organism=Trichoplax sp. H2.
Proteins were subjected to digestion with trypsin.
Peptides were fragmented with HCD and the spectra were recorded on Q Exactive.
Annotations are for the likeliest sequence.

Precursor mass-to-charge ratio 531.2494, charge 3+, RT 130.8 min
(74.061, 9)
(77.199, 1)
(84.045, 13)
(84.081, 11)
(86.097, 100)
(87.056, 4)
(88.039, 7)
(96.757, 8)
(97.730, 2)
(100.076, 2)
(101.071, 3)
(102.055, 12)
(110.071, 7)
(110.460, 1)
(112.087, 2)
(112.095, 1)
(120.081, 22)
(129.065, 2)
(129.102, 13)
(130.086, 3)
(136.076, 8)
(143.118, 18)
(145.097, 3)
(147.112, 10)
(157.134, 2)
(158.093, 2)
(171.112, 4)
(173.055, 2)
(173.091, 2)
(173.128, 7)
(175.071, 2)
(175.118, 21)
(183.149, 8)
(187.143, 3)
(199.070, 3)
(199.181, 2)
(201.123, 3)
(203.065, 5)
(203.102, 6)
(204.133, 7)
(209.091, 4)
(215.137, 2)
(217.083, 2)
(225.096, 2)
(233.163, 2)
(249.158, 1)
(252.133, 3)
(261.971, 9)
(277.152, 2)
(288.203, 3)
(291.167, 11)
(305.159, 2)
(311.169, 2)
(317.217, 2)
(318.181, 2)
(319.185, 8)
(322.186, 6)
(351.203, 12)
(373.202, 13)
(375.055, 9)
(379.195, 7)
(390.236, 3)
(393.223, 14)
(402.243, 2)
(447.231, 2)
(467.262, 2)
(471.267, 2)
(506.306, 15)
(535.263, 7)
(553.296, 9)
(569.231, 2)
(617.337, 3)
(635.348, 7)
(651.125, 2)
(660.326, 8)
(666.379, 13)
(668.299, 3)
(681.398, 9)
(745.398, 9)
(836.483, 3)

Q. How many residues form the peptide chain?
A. 15 residues.

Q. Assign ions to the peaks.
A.
y1 +R 175.12
y2 +F 322.19
y3 +A 393.22
y4 +L 506.31
y5 +E 635.35
y5^2 318.18
b2 +DG 173.06
b6 569.23
b7 +V 668.30
y1-17 158.09
y2-17 305.16
y5-18 617.34
a1 88.04
imm(T) 74.06
imm(E-18) 84.05
imm(L/I) 86.10
imm(E) 102.06
imm(H) 110.07
imm(R-17) 112.09
imm(F) 120.08

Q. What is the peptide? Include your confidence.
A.
  DGTSHAVDSSELAFR | 99%
Probable co-eluting peptide: EPAVLYVSGK, charge 2, m/z 531.80; its peaks: y1 147.11, y2 204.13, y3 291.17, y4 390.24, y5 553.30, y6 666.38, y8 836.48